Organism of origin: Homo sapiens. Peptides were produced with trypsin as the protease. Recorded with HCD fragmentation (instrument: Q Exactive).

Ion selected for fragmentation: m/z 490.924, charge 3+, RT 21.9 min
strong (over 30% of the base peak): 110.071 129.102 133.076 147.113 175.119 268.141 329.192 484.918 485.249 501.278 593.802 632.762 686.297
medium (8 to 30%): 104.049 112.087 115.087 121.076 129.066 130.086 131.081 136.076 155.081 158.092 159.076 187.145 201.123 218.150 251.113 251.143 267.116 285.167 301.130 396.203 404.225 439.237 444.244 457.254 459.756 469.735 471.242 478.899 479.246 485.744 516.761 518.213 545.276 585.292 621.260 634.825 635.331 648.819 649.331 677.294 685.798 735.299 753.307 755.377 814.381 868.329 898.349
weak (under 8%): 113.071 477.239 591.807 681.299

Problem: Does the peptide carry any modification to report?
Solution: None.

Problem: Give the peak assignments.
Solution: 175.119 y1; 404.225 y4; 501.278 y5; 251.143 y5²⁺; 329.192 y6²⁺; 516.761 y9²⁺; 545.276 y10²⁺; 593.802 y11²⁺; 396.203 y11³⁺; 285.167 b2; 439.237 b4; 814.381 b7; 485.744 b8²⁺; 648.819 b12²⁺; 158.092 y1-NH3; 755.377 y7-NH3; 585.292 y11-NH3²⁺; 268.141 b2-NH3; 477.239 b8-NH3²⁺; 484.918 precursor-H2O³⁺; 485.249 precursor-NH3³⁺; 131.081 int GT-CO; 155.081 int PG; 159.076 int GT; 112.087 Imm-R-NH3; 136.076 Imm-Y

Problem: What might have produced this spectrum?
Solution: {"QRPGPYDRPGTAR": "secure"}